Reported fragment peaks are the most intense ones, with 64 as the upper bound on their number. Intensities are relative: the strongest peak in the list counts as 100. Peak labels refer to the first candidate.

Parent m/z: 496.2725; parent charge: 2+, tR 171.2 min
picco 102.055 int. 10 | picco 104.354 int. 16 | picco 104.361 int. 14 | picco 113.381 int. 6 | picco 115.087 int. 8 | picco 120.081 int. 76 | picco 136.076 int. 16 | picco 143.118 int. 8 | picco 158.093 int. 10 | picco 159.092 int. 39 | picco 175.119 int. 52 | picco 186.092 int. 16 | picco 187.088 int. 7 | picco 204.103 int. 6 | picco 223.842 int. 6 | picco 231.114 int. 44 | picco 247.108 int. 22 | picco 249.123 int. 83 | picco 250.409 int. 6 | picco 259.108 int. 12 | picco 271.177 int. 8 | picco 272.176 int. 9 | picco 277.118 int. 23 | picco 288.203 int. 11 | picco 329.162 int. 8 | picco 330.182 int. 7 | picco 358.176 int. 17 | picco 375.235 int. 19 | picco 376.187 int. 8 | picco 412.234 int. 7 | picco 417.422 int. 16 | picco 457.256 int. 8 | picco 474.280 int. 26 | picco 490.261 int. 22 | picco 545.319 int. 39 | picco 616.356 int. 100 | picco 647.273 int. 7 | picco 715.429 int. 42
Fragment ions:
102.055	a1+
120.081	imm. F
158.093	y1-NH3+
159.092	imm. W
175.119	y1+
249.123	a2+
259.108	b2-H2O+
271.177	y2-NH3+
277.118	b2+
288.203	y2+
329.162	AAW internal
358.176	b3-H2O+
376.187	b3+
457.256	y3-NH3+
474.280	y3+
545.319	y4+
616.356	y5+
715.429	y6+
Rank 1: EFVAAWLR (99%)
Mods: none; Mass error: +1.8 ppm; Cleavages seen: 6 of 7; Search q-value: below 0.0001; Protein match: N-formylglutamate amidohydrolase (L490_1739, A0ABR4RFR1); Organism: Bordetella bronchiseptica

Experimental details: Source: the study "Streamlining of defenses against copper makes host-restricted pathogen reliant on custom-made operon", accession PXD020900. The sample analysed here came from Bordetella bronchiseptica. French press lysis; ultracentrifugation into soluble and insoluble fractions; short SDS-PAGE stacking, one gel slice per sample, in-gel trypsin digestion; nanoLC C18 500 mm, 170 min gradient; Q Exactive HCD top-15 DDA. Sample conditions: material: cells; medium: Stainer-Scholte medium. For digestion, trypsin was used. Which instrument? Q Exactive.